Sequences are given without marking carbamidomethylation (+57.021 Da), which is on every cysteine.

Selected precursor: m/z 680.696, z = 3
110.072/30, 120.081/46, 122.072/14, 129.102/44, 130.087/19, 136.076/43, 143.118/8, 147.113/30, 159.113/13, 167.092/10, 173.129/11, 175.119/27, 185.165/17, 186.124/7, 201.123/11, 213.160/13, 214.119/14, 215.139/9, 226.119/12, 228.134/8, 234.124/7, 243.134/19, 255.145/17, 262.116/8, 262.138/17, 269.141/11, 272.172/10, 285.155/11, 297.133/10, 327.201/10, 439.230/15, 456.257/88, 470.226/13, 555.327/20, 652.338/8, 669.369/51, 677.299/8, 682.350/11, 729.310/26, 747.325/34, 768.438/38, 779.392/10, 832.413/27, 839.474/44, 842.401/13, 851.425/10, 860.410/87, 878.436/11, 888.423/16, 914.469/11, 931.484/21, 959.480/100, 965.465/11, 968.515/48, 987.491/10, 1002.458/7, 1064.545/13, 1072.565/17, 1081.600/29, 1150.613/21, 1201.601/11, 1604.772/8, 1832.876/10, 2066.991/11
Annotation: internal SI-CO at 173.129 | y1 at 175.119 | internal IV-CO at 185.165 | internal VN-CO at 186.124 | internal SI at 201.123 | internal IV at 213.160 | internal VN at 214.119 | internal IE-CO at 215.139 | internal IE at 243.134 | y2-NH3 at 255.145 | y2 at 272.172 | internal AVN at 285.155 | y4-NH3 at 439.230 | y4 at 456.257 | y5 at 555.327 | y6-NH3 at 652.338 | y6 at 669.369 | b7-H2O at 729.310 | b7 at 747.325 | y7 at 768.438 | a8 at 832.413 | y8 at 839.474 | b8-H2O at 842.401 | b8 at 860.410 | a9 at 931.484 | b9 at 959.480 | y9 at 968.515 | b10 at 1072.565 | y10 at 1081.600 | b11 at 1201.601
ID: ERTEGSSIVIEAVNVPSPR
Confidence: 0.99
Lower-ranked matches: nothing close
Theoretical neutral mass: 2039.0647 Da
Intensity explained: 62%
Bond coverage: 11 of 18
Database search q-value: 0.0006
Observed mass: 2039.066 Da
Order not shown by the fragments: E1-S7, P16-S17

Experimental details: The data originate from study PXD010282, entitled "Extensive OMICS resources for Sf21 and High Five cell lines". Species in the dataset: Spodoptera frugiperda and Trichoplusia ni. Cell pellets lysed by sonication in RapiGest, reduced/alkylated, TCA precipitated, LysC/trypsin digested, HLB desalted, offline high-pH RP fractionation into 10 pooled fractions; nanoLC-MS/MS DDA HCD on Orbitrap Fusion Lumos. Recorded for this sample: strain: Sf21; material: cells; extract: tryptic peptides, high pH reversed-phase prefractionated; method: MaxQuant Andromeda peak list, HCD FTMS. Proteins were subjected to digestion with trypsin. Processing: isotope clusters collapsed and converted to charge 1; other peaks left as measured.